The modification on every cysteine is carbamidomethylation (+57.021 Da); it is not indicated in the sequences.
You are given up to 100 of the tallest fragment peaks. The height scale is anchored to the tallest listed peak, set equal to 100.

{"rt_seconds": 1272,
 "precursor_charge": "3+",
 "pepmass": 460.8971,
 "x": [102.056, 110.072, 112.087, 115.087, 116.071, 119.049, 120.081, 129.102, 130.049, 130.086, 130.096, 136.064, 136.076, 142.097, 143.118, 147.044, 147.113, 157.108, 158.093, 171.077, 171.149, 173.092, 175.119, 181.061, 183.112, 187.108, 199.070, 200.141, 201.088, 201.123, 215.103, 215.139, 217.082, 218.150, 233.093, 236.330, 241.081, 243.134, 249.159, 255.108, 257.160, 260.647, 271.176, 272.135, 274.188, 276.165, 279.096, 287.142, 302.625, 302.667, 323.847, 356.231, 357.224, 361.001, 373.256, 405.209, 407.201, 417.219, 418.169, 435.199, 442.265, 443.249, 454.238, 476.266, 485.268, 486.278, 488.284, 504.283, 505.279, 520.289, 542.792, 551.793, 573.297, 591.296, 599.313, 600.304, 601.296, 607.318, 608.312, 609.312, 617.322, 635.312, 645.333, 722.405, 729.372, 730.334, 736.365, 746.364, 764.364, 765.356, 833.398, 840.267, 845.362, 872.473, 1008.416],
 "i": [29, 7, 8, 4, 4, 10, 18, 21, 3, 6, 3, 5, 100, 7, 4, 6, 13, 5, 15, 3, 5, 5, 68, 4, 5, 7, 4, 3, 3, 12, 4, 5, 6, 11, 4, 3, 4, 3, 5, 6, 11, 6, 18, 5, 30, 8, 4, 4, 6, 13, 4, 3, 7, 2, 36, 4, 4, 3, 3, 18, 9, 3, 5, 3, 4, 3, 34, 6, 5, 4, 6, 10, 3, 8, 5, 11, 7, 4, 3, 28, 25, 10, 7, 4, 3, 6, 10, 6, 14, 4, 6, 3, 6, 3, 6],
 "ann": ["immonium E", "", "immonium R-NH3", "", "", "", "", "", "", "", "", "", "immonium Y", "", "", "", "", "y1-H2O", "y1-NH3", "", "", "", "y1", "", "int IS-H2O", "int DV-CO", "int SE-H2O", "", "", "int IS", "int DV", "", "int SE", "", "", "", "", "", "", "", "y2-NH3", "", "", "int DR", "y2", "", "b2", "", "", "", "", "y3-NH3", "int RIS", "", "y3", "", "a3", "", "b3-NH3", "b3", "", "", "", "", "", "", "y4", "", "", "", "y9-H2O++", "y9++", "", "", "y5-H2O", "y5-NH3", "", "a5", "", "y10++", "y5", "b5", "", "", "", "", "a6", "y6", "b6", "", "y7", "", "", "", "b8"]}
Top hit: YDRISEEDVVR
Posterior probability: 0.99
Mods: none; Elemental formula: C58H93N17O22; Backbone bonds with an ion: 10 of 10; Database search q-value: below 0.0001; Source protein: Glutamate dehydrogenase (A0A068Y8H1); Protein's organism: Echinococcus multilocularis; Order taken from the database: none

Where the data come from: Source organism: Echinococcus multilocularis. Conditions of this sample: material: metacestode vesicle tissue; method: nanoLC C18, Q Exactive, data-dependent label-free. Proteolysis was carried out with trypsin. Fragmented using HCD.